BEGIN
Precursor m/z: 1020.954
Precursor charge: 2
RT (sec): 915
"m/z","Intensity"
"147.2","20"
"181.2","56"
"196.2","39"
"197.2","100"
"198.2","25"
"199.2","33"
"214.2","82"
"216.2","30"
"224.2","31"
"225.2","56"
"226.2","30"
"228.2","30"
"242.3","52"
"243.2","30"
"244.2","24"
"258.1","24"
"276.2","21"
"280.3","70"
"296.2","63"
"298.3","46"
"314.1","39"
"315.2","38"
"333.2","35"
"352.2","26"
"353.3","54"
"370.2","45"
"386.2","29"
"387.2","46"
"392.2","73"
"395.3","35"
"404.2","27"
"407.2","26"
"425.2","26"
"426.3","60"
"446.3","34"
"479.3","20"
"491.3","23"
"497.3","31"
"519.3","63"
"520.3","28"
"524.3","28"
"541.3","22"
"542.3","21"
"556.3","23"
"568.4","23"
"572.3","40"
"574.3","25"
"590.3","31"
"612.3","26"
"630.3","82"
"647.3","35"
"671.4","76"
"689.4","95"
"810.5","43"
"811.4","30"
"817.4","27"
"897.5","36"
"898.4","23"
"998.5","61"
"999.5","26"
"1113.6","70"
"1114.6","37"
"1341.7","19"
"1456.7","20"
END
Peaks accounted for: {"147.2": "y1", "214.2": "a2", "224.2": "b2-H2O", "225.2": "b2-NH3", "242.3": "b2", "276.2": "y2", "352.2": "b3-H2O", "353.3": "b3-NH3", "370.2": "b3", "386.2": "y3-H2O", "404.2": "y3", "519.3": "y4", "520.3": "y4+i", "568.4": "b5-NH3", "647.3": "y5", "671.4": "y11^2", "810.5": "y6", "897.5": "y7", "898.4": "y7+i", "998.5": "y8", "999.5": "y8+i", "1113.6": "y9", "1114.6": "y9+i", "1341.7": "y11", "1456.7": "y12"}
Sequences that fit:
1. QLQNTDDIDTSYQDQEK | confident, 99%
Modified residues: none
Chemical formula: C83H129N23O37
Explained intensity: 40%
Backbone bonds with an ion: 13 of 16
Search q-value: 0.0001
From protein: Uncharacterized protein LOC551557 (551557, A0A7M7GW51)
Location: 107-123
Precursor neutral mass: 2039.893 Da

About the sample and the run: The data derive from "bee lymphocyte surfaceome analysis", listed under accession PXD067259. The sample was prepared from Apis mellifera. Sample conditions: material: hemocytes; extract: cell-surface tryptic shaving peptides. The proteins underwent trypsin digestion. Spectra were acquired by HCD fragmentation; the instrument was Orbitrap Exploris 240. Expect fragment mass errors of up to 0.5 m/z.